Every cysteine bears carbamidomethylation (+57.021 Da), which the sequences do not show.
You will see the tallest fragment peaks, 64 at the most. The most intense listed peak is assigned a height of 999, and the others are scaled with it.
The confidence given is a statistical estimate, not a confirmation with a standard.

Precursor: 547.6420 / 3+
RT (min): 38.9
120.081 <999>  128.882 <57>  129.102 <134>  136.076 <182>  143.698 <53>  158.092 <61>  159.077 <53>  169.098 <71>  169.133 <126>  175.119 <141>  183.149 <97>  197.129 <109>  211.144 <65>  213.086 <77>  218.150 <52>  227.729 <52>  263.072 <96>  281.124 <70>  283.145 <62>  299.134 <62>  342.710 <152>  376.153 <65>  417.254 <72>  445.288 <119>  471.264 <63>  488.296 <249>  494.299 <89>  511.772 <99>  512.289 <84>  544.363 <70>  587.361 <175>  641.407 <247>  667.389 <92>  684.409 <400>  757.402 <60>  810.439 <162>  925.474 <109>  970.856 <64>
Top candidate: LPLSTPSNFPVAAK(carb)R
Posterior probability: 0.90
Modifications: carbamylation on K14
Formula: C74H121N21O21
Intensity explained: 64%
Source protein: LysM domain-containing GPI-anchored 2 (OLEA9_A057137, A0A8S0PZ30)
Precursor neutral mass: 1639.904 Da
Marked peaks: 120.081 (imm(F)); 158.092 (y_1-NH3); 169.133 (int PV-CO); 175.119 (y_1); 183.149 (a_2); 197.129 (int PV); 211.144 (b_2); 281.124 (int PSN-H2O); 299.134 (int PSN); 342.710 (y_6++); 417.254 (y_3); 471.264 (y_4-NH3); 488.296 (y_4); 494.299 (b_5-H2O); 587.361 (y_5); 667.389 (y_6-NH3); 684.409 (y_6); 810.439 (b_8)

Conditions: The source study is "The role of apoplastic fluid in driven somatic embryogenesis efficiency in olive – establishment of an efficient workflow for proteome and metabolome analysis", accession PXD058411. The sample is from Olea europaea subsp. europaea. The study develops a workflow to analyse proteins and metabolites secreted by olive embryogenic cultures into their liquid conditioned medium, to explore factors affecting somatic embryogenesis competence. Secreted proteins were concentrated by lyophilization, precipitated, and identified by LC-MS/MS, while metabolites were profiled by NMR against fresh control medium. Recorded for this sample: strain: cultivar Galega vulgar, embryogenic line; material: conditioned culture medium (secretome). The peptides result from digestion with trypsin. Tandem mass spectra were obtained on Orbitrap Exploris 240.